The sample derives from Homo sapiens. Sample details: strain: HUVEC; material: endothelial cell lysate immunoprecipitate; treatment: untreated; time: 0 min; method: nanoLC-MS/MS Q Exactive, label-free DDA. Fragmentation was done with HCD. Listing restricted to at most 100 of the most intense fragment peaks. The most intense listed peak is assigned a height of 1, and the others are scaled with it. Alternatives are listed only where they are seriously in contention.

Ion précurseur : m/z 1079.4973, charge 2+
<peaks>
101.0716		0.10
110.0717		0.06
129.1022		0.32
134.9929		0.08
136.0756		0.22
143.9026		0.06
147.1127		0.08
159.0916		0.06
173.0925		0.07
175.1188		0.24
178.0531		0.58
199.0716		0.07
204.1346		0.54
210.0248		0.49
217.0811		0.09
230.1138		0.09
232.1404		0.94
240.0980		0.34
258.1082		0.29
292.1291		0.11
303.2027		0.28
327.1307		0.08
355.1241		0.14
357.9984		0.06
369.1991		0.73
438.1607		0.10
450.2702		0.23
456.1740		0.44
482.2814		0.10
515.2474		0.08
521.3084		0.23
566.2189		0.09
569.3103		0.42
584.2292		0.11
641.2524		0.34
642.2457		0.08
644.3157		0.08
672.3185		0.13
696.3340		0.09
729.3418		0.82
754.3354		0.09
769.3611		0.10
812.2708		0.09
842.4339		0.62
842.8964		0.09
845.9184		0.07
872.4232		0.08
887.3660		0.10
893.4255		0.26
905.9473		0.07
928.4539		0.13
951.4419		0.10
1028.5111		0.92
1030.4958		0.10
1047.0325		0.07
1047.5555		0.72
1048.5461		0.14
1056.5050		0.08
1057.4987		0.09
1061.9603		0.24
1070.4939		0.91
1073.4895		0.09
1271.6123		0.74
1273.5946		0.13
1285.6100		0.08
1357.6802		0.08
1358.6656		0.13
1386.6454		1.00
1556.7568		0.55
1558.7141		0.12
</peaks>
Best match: EQDTQGLDGWWLC[Carbamidomethyl]SLHGR (prob. 99%)
Backbone bonds with an ion: 14 of 17
Protein: Breast cancer anti-estrogen resistance protein 1 (BCAR1, P56945)
Position in protein: 34-51
Order taken from the database: E1-Q2, G6-L7, G9-W10
Ion assignments: 101.0716 -> Imm-Q, 110.0717 -> Imm-H, 159.0916 -> Imm-W, 175.1188 -> y1+, 199.0716 -> DT-H2O internal, 217.0811 -> DT internal, 230.1138 -> a2+, 232.1404 -> y2+, 240.0980 -> b2-H2O+, 258.1082 -> b2+, 355.1241 -> b3-H2O+, 369.1991 -> y3+, 456.1740 -> b4-H2O+, 482.2814 -> y4+, 569.3103 -> y5+, 584.2292 -> b5-H2O+, 641.2524 -> b6-H2O+, 642.2457 -> b6-NH3+, 729.3418 -> y6+, 754.3354 -> b7-H2O+, 842.4339 -> y7+, 842.8964 -> y14++, 887.3660 -> b8+, 893.4255 -> y15++, 1028.5111 -> y8+, 1070.4939 -> precursor-H2O++, 1271.6123 -> y10+, 1386.6454 -> y11+, 1556.7568 -> y13+